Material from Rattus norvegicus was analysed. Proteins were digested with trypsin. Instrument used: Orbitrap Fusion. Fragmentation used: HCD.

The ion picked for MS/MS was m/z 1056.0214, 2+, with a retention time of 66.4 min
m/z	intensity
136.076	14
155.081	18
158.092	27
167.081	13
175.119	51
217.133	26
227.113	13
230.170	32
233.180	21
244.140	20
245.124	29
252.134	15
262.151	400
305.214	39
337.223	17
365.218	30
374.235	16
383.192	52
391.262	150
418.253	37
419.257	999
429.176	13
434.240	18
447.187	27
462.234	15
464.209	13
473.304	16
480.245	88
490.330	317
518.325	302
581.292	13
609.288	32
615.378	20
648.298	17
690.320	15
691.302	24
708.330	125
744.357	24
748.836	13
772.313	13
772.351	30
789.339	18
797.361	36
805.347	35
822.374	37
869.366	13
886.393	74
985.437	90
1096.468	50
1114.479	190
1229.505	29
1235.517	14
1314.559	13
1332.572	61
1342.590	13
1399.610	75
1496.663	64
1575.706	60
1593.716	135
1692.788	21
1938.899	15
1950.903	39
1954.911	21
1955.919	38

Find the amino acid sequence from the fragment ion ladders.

Precursor m/z = 1056.0214, charge = 2+, neutral mass = 2110.028 Da.

y fragments, read from the C-terminus, starting with one water and one proton (19.018):
y1 175.119: +156.101 = R
y2 262.151: +87.032 = S
y4 464.209: +202.058 = tentatively A + M, or D + S, order unknown
y6 708.330: +244.121 = tentatively F + P, or L/I + M, order unknown
y7 822.374: +114.044 = N
y8 985.437: +163.063 = Y
y9 1114.479: +129.042 = E
y10 1229.505: +115.026 = D
y11 1342.590: +113.085 = L/I
y12 1399.610: +57.020 = G
y13 1496.663: +97.053 = P
y14 1593.716: +97.053 = P
y15 1692.788: +99.072 = V
Last y -> MH+ (whole peptide): 418.25 = N with the terminal +304.21

b series, read from the N-terminus, starting from a proton (1.007):
b1 419.257: +418.250 = N with the terminal +304.21
b2 518.325: +99.068 = V
b3 615.378: +97.053 = P

Combined: (tmtpro)-NVPPGLDEYN<gap 244.121><gap 202.058>SR. These steps give only the mass of each gap. Mass does not tell L from I, so L stands for either.

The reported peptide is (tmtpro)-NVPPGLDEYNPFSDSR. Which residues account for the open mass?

PF accounts for the 244.121 gap (calc. 244.121).
SD accounts for the 202.058 gap (calc. 202.059).
Whole peptide: calculated 2110.029 Da, measured 2110.028.

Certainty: 99%
Labelled peaks: {"136.08": "Imm-Y", "155.08": "int. PG", "158.09": "y1-NH3", "175.12": "y1", "244.14": "y2-H2O", "245.12": "y2-NH3", "252.13": "int. PPG", "262.15": "y2", "305.21": "whole tag", "365.22": "int. PPGL", "383.19": "int. PGLD", "391.26": "a1", "419.26": "b1", "447.19": "y4-NH3", "464.21": "y4", "480.25": "int. PPGLD", "490.33": "a2", "518.33": "b2", "609.29": "int. PPGLDE", "615.38": "b3", "690.32": "y6-H2O", "691.30": "y6-NH3", "708.33": "y6", "748.84": "y13^2", "797.36": "y14^2", "805.35": "y7-NH3", "822.37": "y7", "985.44": "y8", "1096.47": "y9-H2O", "1114.48": "y9", "1229.51": "y10", "1342.59": "y11", "1399.61": "y12", "1496.66": "y13", "1575.71": "y14-H2O", "1593.72": "y14", "1692.79": "y15"}